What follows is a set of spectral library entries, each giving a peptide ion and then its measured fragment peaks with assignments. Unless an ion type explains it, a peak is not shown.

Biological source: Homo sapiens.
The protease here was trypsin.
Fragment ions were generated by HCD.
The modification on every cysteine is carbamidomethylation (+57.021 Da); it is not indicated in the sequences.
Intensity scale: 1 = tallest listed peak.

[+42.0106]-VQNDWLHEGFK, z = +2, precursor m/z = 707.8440
110.0721;0.30(imm. H) 114.0916;0.19(a1)
120.0814;1.00(imm. F) 129.1027;0.39(y1-H2O)
130.0867;0.21(y1-NH3) 142.0866;0.14(b1)
147.1133;0.29(y1) 159.0919;0.16(imm. W)
249.0977;0.04(internal-HE-H2O) 251.1506;0.04(internal-LH)
267.1088;0.10(internal-HE) 270.1451;0.15(b2)
294.1829;0.12(y2) 351.2038;0.22(y3)
358.1375;0.06(internal-QND) 416.1566;0.04(internal-NDW)
462.2358;0.12(y4-H2O) 480.2451;0.19(y4)
482.1829;0.03(b4-NH3) 499.2094;0.14(b4)
599.3005;0.03(y5-H2O) 617.3057;0.43(y5)
628.7951;0.07(y10-NH3++) 730.4007;0.29(y6)
798.3889;0.04(b6) 916.4787;0.24(y7)
1031.4991;0.12(y8) 1127.5131;0.05(y9-H2O)
1145.5321;0.12(y9)
Match confidence: 99%

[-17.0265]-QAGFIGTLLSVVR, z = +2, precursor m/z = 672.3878
120.0809;0.40(imm. F) 175.1189;0.07(y1)
183.0763;0.01(b2) 254.1497;0.02(internal-IGT-H2O)
257.1605;0.01(y2-NH3) 272.1604;0.01(internal-IGT)
274.1870;0.06(y2) 359.1711;0.49(a4)
373.2555;0.04(y3) 385.2473;0.02(y7-H2O++)
387.1659;0.41(b4) 413.7604;0.01(y8-H2O++)
460.2874;0.18(y4) 470.3009;0.02(y9-H2O++)
472.2551;0.12(a5) 500.2503;0.11(b5)
557.2715;0.04(b6) 573.3716;0.17(y5)
640.3083;0.07(b7-H2O) 658.3171;0.02(b7)
663.3823;0.01(precursor-H2O++) 686.4550;0.14(y6)
753.3927;0.04(b8-H2O) 787.5026;0.13(y7)
826.5135;0.17(y8-H2O) 844.5240;1.00(y8)
939.5975;0.06(y9-H2O) 957.6086;0.21(y9)
Match confidence: 99%

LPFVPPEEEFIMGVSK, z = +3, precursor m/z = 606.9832
120.0812;1.00(imm. F) 129.1024;0.12(y1-H2O)
147.1133;0.09(y1) 183.1498;0.06(a2)
216.1345;0.07(y2-H2O) 227.1047;0.05(internal-PE)
234.1451;0.54(y2) 245.1295;0.08(internal-PF)
324.1553;0.31(internal-PPE) 344.1957;0.11(internal-PFV)
358.2125;0.10(b3) 390.2360;0.46(y4)
429.2846;0.12(a4) 453.1990;0.13(internal-PPEE)
457.2835;0.54(b4) 521.2771;0.95(y5)
554.3332;0.14(b5) 582.2412;0.31(internal-PPEEE)
634.3623;0.54(y6) 780.4282;0.31(b7)
781.4297;0.47(y7) 909.4711;0.16(b8)
1038.5250;0.26(b9) 1039.5287;0.37(y9)
1185.5793;0.09(b10)
Match confidence: 98%

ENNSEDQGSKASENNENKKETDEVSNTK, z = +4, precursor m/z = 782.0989
129.1021;1.00(y1-H2O) 147.1129;0.27(y1)
199.0708;0.54(internal-SE-H2O) 202.0821;0.16(internal-NS)
216.0975;0.19(a2) 216.1338;0.11(internal-SK)
217.0826;0.16(internal-SE) 226.0822;0.92(b2-H2O)
227.0662;0.11(b2-NH3) 244.0926;0.77(b2)
248.1606;0.33(y2) 340.1250;0.27(b3-H2O)
341.1085;0.15(b3-NH3) 362.2049;0.18(y3)
427.1568;0.32(b4-H2O) 431.2242;0.15(y4-H2O)
449.2342;0.64(y4) 548.3024;0.23(y5)
575.7831;0.25(y10++) 677.3451;0.34(y6)
696.8496;0.11(y12++) 751.3601;0.15(y20+++)
792.3730;0.17(y7) 813.0493;0.17(y22+++)
851.3940;0.55(y23+++) 875.4130;0.23(y15++)
875.9128;0.28(y15++ 13C) 893.4226;0.47(y8)
894.4088;0.49(y24+++) 923.4191;0.45(y25+++)
931.4250;0.20(y16-NH3++) 961.4345;0.32(y26+++)
974.9375;0.23(y17-NH3++) 983.4553;0.46(y17++)
1004.4506;0.17(y9-H2O) 1010.4553;0.32(y18-NH3++)
1018.9698;0.47(y18++) 1022.4648;0.49(y9)
1146.5394;0.16(y21-NH3++) 1150.5555;0.46(y10)
Match confidence: 99%

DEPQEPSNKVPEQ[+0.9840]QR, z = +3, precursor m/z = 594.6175
197.1294;0.01(internal-VP) 198.1236;0.03(internal-PQ-CO)
217.0822;0.30(a2) 226.1187;0.25(internal-PQ)
245.0762;0.13(b2) 258.1085;0.02(internal-QE)
303.1767;0.08(y2) 324.1220;0.02(b3-H2O)
329.6609;0.15(y5++) 355.1613;0.28(internal-EPQ)
427.2303;0.13(internal-PSNK) 432.2224;0.12(y3)
513.2592;0.47(y13+++) 526.3007;0.03(internal-PSNKV)
539.2451;0.02(internal-PQEPS) 561.2631;0.03(y4)
583.3032;0.03(y10-H2O++) 592.3085;0.28(y10++)
599.2318;0.02(b5) 641.2867;0.02(y5-NH3)
647.8259;0.08(y11-H2O++) 648.3071;0.06(y11-NH3++)
653.2916;0.03(internal-PQEPSN) 656.8281;0.09(y11++)
658.3163;1.00(y5) 711.8533;0.02(y12-H2O++)
712.3433;0.03(y12-NH3++) 720.8569;0.06(y12++)
757.3892;0.10(y6) 760.3839;0.03(y13-H2O++)
760.8683;0.07(y13-NH3++) 769.3843;0.73(y13++)
885.4813;0.03(y7) 1183.6010;0.14(y10)
Match confidence: 90%
Runners-up: DEPQEPSNKVPEQQ[+0.9840]R - 5%